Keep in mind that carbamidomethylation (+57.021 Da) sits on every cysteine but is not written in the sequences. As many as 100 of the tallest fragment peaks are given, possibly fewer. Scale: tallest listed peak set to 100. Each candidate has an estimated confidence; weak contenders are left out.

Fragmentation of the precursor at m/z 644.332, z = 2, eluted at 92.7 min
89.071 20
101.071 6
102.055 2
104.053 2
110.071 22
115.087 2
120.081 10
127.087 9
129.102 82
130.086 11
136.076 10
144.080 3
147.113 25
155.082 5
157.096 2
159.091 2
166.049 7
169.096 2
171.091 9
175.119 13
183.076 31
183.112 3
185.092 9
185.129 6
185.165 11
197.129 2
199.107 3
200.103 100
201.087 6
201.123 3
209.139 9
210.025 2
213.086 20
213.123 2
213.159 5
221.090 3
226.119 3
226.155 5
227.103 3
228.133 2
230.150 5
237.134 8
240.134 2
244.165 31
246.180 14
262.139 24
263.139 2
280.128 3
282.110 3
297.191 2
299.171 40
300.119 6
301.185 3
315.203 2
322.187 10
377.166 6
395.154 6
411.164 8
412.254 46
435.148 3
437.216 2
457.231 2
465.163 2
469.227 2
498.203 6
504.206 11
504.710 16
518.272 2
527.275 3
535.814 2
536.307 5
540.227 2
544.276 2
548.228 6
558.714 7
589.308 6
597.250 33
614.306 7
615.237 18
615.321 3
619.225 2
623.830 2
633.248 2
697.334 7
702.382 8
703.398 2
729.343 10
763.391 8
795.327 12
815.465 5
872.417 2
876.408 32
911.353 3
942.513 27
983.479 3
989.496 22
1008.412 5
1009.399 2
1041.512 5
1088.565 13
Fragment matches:
m/z 101.071: immonium Q
m/z 120.081: immonium F
m/z 129.102: y1-H2O
m/z 130.086: y1-NH3
m/z 147.113: y1
m/z 183.076: b2-NH3
m/z 200.103: b2
m/z 226.155: y2-H2O
m/z 244.165: y2
m/z 282.110: internal SDP-H2O
m/z 297.191: y3-H2O
m/z 299.171: b3
m/z 300.119: internal SDP
m/z 315.203: y3
m/z 412.254: b4
m/z 465.163: internal FDSD
m/z 527.275: y5
m/z 729.343: y7
m/z 876.408: b8
m/z 989.496: y9
m/z 1088.565: y10
Top hit: AQVIFDSDPAPK
How sure: 99%
Lower-ranked matches: nothing close
Monoisotopic mass: 1286.6507 Da | Bonds covered: 9 of 11 | Protein: RNA polymerase II-associated factor 1 homolog (PAF1, Q8N7H5) | Precursor neutral mass: 1286.649 Da | Order taken from the database: A1-Q2, D6-S7

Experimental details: The material is from Homo sapiens. Experimental condition: strain: LoVo. Fragmentation method: HCD.